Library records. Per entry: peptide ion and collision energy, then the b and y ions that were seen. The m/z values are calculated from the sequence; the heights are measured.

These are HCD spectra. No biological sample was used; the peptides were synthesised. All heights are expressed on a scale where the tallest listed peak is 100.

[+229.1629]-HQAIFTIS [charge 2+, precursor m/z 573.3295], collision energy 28
    219.134 : 26% y2
    320.182 : 3% y3
    340.208 : 100% b4++
    367.229 : 10% b1
    413.742 : 58% b5++
    464.266 : 61% b6++
    495.288 : 10% b2
    566.325 : 58% b3
    679.409 : 74% b4
    826.477 : 48% b5
    927.525 : 45% b6

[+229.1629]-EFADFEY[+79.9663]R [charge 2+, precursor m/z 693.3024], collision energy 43
    175.119 : 55% y1
    359.213 : 57% b1
    418.149 : 81% y2
    506.281 : 30% b2
    547.191 : 6% y3
    577.318 : 18% b3
    692.345 : 100% b4
    694.260 : 64% y4
    809.287 : 8% y5
    839.414 : 16% b5
    880.324 : 8% y6
    968.456 : 13% b6
    1027.392 : 10% y7

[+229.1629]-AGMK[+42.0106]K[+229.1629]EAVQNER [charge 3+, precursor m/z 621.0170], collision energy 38
    175.119 : 100% y1
    301.207 : 25% b1
    304.162 : 8% y2
    330.191 : 4% b4++
    358.229 : 12% b2
    418.204 : 8% y3
    489.269 : 12% b3
    508.820 : 27% b5++
    546.263 : 13% y4
    573.341 : 56% b6++
    601.838 : 12% y8++
    608.860 : 89% b7++
    645.331 : 12% y5
    658.394 : 65% b8++
    659.375 : 22% b4
    686.891 : 9% y9++
    716.369 : 26% y6
    722.423 : 36% b9++
    752.411 : 7% y10++
    779.445 : 36% b10++
    780.922 : 45% y11++
    843.966 : 63% b11++

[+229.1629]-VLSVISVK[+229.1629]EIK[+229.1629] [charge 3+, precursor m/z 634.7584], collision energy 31
    329.239 : 71% b1
    376.276 : 39% y1
    442.323 : 31% b2
    488.334 : 27% y4++
    489.360 : 28% y2
    529.355 : 17% b3
    537.868 : 20% y5++
    581.384 : 45% y6++
    618.402 : 19% y3
    628.423 : 25% b4
    637.926 : 28% y7++
    642.936 : 27% b8++
    687.460 : 17% y8++
    707.458 : 40% b9++
    730.976 : 51% y9++
    741.507 : 17% b5
    764.000 : 25% b10++
    787.518 : 100% y10++
    828.539 : 12% b6
    927.608 : 2% b7
    975.660 : 8% y4
    1074.729 : 2% y5
    1161.761 : 6% y6
    1274.845 : 2% y7

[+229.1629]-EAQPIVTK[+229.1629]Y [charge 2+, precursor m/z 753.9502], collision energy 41
    359.213 : 74% b1
    430.250 : 71% b2
    539.339 : 24% y2
    558.308 : 100% b3
    640.387 : 41% y3
    655.361 : 19% b4
    663.413 : 2% b8++
    739.455 : 32% y4
    768.445 : 30% b5
    852.539 : 6% y5
    867.514 : 15% b6
    949.592 : 42% y6
    968.561 : 5% b7
    1148.688 : 3% y8

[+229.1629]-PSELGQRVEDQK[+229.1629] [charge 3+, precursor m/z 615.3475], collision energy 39
    376.276 : 62% y1
    414.255 : 9% b2
    499.285 : 17% b7++
    502.290 : 4% y6++
    504.334 : 100% y2
    543.298 : 47% b3
    548.819 : 4% b8++
    566.320 : 4% y7++
    594.830 : 6% y8++
    613.341 : 12% b9++
    619.361 : 29% y3
    651.372 : 20% y9++
    656.382 : 34% b4
    670.854 : 85% b10++
    713.403 : 16% b5
    734.883 : 4% b11++
    748.404 : 27% y4
    759.410 : 13% y11++
    841.462 : 12% b6
    847.472 : 21% y5

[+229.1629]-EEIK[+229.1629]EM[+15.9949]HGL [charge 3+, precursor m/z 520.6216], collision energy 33
    132.102 : 4% y1
    189.123 : 17% y2
    326.182 : 27% y3
    359.213 : 2% b1
    473.218 : 7% y4
    479.802 : 41% b4++
    488.255 : 10% b2
    536.805 : 2% y7++
    544.324 : 96% b5++
    601.339 : 4% b3
    617.841 : 100% b6++
    686.371 : 17% b7++
    714.881 : 2% b8++

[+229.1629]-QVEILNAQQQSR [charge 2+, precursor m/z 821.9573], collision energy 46
    175.119 : 35% y1
    262.151 : 11% y2
    358.229 : 96% b1
    390.210 : 8% y3
    457.297 : 35% b2
    518.268 : 6% y4
    586.340 : 100% b3
    646.327 : 4% y5
    699.424 : 43% b4
    717.364 : 6% y6
    812.508 : 15% b5
    831.407 : 6% y7
    926.551 : 10% b6
    944.491 : 5% y8
    997.588 : 3% b7
    1057.575 : 5% y9
    1186.617 : 3% y10
    1285.686 : 3% y11

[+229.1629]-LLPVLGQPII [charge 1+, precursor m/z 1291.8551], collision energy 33
    245.186 : 3% y2
    342.239 : 13% y3
    343.254 : 49% b1
    456.338 : 100% b2
    470.297 : 2% y4
    553.391 : 11% b3
    640.403 : 2% y6
    652.460 : 52% b4
    765.544 : 37% b5
    822.565 : 30% b6
    836.524 : 10% y8
    949.608 : 3% y9
    950.624 : 57% b7
    1047.676 : 2% b8
    1160.760 : 5% b9

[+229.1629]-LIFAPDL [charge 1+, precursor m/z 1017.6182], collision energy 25
    343.254 : 12% b1
    344.182 : 5% y3
    415.219 : 1% y4
    456.338 : 30% b2
    603.407 : 34% b3
    674.444 : 100% b4
    675.371 : 1% y6
    771.497 : 2% b5
    886.524 : 18% b6

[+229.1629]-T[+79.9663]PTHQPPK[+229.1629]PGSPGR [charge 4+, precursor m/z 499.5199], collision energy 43
    175.119 : 27% y1
    232.140 : 2% y2
    285.653 : 7% y6++
    329.193 : 14% y3
    342.208 : 11% y8+++
    373.675 : 7% b4++
    374.559 : 4% y9+++
    411.184 : 37% b1
    416.225 : 5% y4
    437.705 : 4% b5++
    464.282 : 16% y7++
    473.247 : 8% y5
    508.237 : 1% b2
    512.809 : 93% y8++
    561.335 : 100% y9++
    570.299 : 51% y6
    625.364 : 1% y10++
    927.557 : 2% y7
    1024.610 : 8% y8
    1121.663 : 1% y9

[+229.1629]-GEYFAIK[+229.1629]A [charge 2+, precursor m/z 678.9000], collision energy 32
    287.192 : 15% b1
    416.234 : 39% b2
    447.313 : 61% y2
    560.397 : 14% y3
    579.298 : 24% b3
    631.434 : 33% y4
    634.376 : 100% b7++
    726.366 : 28% b4
    778.502 : 22% y5
    797.403 : 40% b5
    910.487 : 41% b6
    941.566 : 23% y6

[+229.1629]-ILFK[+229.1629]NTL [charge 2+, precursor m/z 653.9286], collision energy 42
    343.254 : 100% b1
    456.338 : 70% b2
    480.836 : 13% b4++
    537.857 : 15% b5++
    588.381 : 7% b6++
    603.407 : 33% b3
    704.450 : 26% y4
    851.519 : 25% y5
    964.603 : 30% y6